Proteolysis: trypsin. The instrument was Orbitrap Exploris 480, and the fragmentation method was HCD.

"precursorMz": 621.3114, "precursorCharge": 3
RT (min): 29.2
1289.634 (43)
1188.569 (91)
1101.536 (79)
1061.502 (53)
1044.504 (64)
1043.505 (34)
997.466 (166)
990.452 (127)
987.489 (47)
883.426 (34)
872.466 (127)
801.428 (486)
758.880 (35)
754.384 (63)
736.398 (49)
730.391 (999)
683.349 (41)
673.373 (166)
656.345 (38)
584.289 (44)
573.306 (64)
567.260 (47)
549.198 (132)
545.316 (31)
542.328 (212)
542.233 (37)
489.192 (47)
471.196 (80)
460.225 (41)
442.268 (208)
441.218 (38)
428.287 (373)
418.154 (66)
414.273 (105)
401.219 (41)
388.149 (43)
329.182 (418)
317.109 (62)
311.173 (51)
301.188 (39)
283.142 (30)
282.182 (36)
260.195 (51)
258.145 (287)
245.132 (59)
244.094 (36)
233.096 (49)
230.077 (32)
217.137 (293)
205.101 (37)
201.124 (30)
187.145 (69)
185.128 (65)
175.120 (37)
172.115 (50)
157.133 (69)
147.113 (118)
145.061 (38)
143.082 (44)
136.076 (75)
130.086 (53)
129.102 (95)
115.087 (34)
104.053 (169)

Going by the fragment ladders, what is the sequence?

The precursor at m/z 621.3114, charge 3+, has a neutral mass of 1860.912 Da.

y ladder from the C-terminus, baseline water + proton = 19.018:
y1 147.113: +128.095 = K
y2 260.195: +113.082 = L/I
y4 428.287: +168.092 = possibly A + P (order not shown)
y5 542.328: +114.041 = N
y6 673.373: +131.045 = M
y7 730.391: +57.018 = G
y8 801.428: +71.037 = A
y9 872.466: +71.038 = A
y10 987.489: +115.023 = D
y11 1044.504: +57.015 = G
y12 1101.536: +57.032 = G
y13 1188.569: +87.033 = S
Remainder from the last y ion to MH+: 673.35 = unidentified residues

b-ion ladder, read starting at the N-terminus, from a single proton (1.007):
b2 145.061: +144.054 = possibly G + S (order not shown)
b3 258.145: +113.084 = L/I
b4 329.182: +71.037 = A
b5 442.268: +113.086 = L/I
b6 573.306: +131.038 = M
b(n) 990.452: +417.146 = unidentified residues
b(n) 1061.502: +71.050 = A

Between the cleavages of b 573.306 and y 1188.569, by the precursor mass: 101.05 = T

The steps fix <144.054>LALMTSGGDAAGMN<168.092>LK, where a mass stands for residues that they leave open. L is written for L/I.

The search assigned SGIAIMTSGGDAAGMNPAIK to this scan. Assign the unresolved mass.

144.054 = SG (calculated 144.053)
168.092 = PA (calculated 168.090)
Total: 1860.907 Da calculated, 1860.912 Da from the precursor.

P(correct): 99%
Interpreted peaks: 147.113 y1, 260.195 y2, 428.287 y4, 542.328 y5, 673.373 y6, 730.391 y7, 801.428 y8, 401.219 y8++, 872.466 y9, 987.489 y10, 1044.504 y11, 1101.536 y12, 1188.569 y13, 145.061 b2, 258.145 b3, 329.182 b4, 442.268 b5, 573.306 b6, 990.452 b11, 1061.502 b12, 129.102 y1-H2O, 130.086 y1-NH3, 311.173 b4-H2O, 656.345 b7-H2O, 301.188 a4, 414.273 a5, 115.087 internal-AA-CO, 143.082 internal-AA, 157.133 internal-IA-CO, 185.128 internal-IA, 205.101 internal-MT-CO, 230.077 internal-GGD, 233.096 internal-MT, 244.094 internal-GDA, 282.182 internal-PAI, 283.142 internal-NPA, 317.109 internal-SGGD, 104.053 immonium M
Probably mixed in: MINEALEYMK, charge 2, m/z 621.30; its peaks: 245.132 b2, 441.218 y3, 754.384 y6, 883.426 y7, 997.466 y8